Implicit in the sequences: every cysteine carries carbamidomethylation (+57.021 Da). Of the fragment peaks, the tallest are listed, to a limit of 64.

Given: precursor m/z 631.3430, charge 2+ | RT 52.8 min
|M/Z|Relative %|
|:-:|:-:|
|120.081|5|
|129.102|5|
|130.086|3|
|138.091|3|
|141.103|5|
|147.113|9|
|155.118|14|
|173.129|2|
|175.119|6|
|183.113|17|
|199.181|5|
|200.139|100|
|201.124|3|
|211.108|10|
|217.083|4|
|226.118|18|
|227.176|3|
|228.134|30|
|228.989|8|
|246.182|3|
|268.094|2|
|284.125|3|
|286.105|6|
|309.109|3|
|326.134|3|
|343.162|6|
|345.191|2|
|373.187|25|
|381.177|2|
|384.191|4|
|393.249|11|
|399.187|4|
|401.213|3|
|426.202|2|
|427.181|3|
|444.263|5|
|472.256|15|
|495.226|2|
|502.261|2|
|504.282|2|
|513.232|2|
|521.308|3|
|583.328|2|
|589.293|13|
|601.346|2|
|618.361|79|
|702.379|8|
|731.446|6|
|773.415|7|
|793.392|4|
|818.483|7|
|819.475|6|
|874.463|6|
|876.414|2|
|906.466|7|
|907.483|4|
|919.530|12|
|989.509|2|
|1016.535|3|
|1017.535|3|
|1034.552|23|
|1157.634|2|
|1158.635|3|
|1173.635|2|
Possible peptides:
1. NLDTSIPQFVK 99%
Monoisotopic mass: 1260.6714 Da
Mass error: +0.0 ppm
Intensity explained: 73%
Cleavages seen: 9 of 10
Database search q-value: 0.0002
Precursor neutral mass: 1260.671 Da
Peak labels:
m/z 120.08: F immonium
m/z 129.10: y1-H2O
m/z 130.09: y1-NH3
m/z 147.11: y1
m/z 173.13: int SI-CO
m/z 183.11: int SI-H2O
m/z 200.14: a2
m/z 201.12: int SI
m/z 211.11: b2-NH3
m/z 217.08: int DT
m/z 226.12: int PQ
m/z 228.13: b2
m/z 246.18: y2
m/z 326.13: b3-NH3
m/z 343.16: b3
m/z 373.19: int PQF
m/z 393.25: y3
m/z 426.20: b4-H2O
m/z 427.18: b4-NH3
m/z 472.26: int PQFV
m/z 504.28: y4-NH3
m/z 513.23: b5-H2O
m/z 521.31: y4
m/z 618.36: y5
m/z 731.45: y6
m/z 818.48: y7
m/z 919.53: y8
m/z 1016.54: y9-H2O
m/z 1017.54: y9-NH3
m/z 1034.55: y9

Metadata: Sample details: organism: Metallosphaera javensis; material: whole cells; treatment: none (host monoculture). The digestion used trypsin. Instrument = Orbitrap Exploris 480; fragmentation = HCD.